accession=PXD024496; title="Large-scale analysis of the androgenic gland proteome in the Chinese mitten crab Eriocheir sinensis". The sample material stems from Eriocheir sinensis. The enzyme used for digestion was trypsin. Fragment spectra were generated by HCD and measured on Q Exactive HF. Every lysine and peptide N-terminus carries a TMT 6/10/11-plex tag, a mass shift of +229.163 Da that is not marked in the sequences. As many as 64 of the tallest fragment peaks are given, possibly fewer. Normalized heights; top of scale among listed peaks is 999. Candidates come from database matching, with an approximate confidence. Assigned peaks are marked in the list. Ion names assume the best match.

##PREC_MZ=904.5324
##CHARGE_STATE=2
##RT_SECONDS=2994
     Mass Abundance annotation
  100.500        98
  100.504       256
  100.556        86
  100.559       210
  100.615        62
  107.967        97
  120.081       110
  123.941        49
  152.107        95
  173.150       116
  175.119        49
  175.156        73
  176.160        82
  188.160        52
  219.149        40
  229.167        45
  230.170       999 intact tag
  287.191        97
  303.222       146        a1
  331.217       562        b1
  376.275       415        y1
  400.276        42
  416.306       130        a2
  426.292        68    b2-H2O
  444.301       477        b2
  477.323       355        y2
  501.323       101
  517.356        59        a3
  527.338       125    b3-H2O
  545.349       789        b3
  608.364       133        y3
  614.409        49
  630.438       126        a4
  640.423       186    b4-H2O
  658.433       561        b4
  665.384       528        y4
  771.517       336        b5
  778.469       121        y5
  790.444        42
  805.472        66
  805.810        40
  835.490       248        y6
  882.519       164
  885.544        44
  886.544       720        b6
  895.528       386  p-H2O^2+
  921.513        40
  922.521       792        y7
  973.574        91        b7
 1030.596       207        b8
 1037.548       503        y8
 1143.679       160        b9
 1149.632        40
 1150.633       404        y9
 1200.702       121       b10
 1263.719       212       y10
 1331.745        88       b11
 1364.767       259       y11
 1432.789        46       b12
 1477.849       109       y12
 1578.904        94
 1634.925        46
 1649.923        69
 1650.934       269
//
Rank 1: TLTIIDSGIGMTK (prob. 99%)
Modified residues: only the fixed ones
Chemical formula: C74[13C]8H144N16[15N]2O24S
Mass error: -1.6 ppm
Share of listed intensity explained: 79%
Bonds covered: 12 of 12
Precursor neutral mass: 1807.050 Da